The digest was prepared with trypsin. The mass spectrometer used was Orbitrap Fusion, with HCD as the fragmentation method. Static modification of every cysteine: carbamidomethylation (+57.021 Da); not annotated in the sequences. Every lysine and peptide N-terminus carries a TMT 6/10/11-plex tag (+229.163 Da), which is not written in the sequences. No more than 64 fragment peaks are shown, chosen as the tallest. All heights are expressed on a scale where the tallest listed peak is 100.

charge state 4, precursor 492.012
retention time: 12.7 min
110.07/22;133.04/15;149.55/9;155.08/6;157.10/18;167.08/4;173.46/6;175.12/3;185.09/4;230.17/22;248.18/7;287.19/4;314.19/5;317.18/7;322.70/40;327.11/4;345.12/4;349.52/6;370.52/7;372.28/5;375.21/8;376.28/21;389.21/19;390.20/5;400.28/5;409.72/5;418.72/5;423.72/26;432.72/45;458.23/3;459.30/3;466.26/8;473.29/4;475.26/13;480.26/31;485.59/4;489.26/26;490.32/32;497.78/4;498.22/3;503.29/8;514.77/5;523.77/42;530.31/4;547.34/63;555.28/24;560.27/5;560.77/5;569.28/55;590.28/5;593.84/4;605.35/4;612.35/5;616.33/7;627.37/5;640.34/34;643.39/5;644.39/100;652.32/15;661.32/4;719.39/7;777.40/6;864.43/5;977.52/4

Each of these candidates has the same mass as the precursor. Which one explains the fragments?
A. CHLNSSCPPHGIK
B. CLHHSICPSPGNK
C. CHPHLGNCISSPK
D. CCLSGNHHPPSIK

Candidate B. Tally of matched b and y ions: 4 for A, 16 for B, 3 for C and 2 for D.

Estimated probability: 0.99
Ions assigned: y1+ (376.28) | y2+ (490.32) | y3+ (547.34) | y4+ (644.39) | y4++ (322.70) | b1+ (390.20) | b2+ (503.29) | b3+ (640.34) | b4+ (777.40) | b4++ (389.21) | b5+ (864.43) | b5++ (432.72) | b6+ (977.52) | b6++ (489.26) | b7++ (569.28) | b9++ (661.32) | y2-NH3+ (473.29) | y3-NH3+ (530.31) | y4-NH3+ (627.37) | y4-NH3++ (314.19) | b5-H2O++ (423.72) | b6-H2O++ (480.26) | b7-H2O++ (560.27) | b9-H2O++ (652.32) | a3+ (612.35) | internal PG (155.08) | internal PS-CO (157.10) | internal PS-H2O (167.08) | internal PS (185.09) | internal CPS-H2O (327.11) | internal CPS (345.12) | internal HSIC (498.22) | imm H (110.07) | imm C(cam) (133.04) | intact tag (230.17)